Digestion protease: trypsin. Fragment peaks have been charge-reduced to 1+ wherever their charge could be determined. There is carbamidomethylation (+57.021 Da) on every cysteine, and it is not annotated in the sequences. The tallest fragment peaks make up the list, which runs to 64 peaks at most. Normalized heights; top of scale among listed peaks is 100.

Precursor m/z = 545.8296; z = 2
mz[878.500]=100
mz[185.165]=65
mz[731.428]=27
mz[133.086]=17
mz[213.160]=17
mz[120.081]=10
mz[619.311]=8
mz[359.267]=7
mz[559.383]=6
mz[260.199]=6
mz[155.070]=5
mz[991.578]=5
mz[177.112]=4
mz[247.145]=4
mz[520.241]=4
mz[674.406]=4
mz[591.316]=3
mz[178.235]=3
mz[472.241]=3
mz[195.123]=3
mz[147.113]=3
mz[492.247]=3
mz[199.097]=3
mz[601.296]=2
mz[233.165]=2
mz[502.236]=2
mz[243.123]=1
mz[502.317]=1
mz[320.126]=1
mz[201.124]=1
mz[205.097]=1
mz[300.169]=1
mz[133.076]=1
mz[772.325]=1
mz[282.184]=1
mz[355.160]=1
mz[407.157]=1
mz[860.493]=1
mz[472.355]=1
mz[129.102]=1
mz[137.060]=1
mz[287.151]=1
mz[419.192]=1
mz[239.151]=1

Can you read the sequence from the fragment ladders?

A precursor at m/z 545.8296 with charge 2+ means a neutral mass of 1089.645 Da.

y-ion ladder, read starting at the C-terminus, from H2O plus a proton (19.018):
y1 147.113: +128.095 = K
y2 260.199: +113.086 = L/I
y3 359.267: +99.068 = V
y4 472.355: +113.088 = L/I
y5 559.383: +87.028 = S
y6 674.406: +115.023 = D
y7 731.428: +57.022 = G
y8 878.500: +147.072 = F
y9 991.578: +113.078 = L/I
Remainder from the last y ion to MH+: 99.07 = V

Beginning at a proton (1.007), read the b ions from the N-terminus:
b2 213.160: +212.153 = a gap consistent with L/I + V
b 619.311: +406.151 = a stretch of undetermined residues

Matched peptide: VIFGDSLVLK. Calculated mass: 1089.643 Da. The mass differences alone cannot distinguish L from I.

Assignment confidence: near certain, 99%
Matched peaks:
mz,ion
120.081,Imm-F
129.102,y1-H2O
147.113,y1
185.165,a2
201.124,SL internal
205.097,FG internal
213.160,b2
260.199,y2
320.126,FGD internal
359.267,y3
407.157,FGDS internal
472.355,y4
559.383,y5
591.316,a6
601.296,b6-H2O
619.311,b6
674.406,y6
731.428,y7
860.493,y8-H2O
878.500,y8
991.578,y9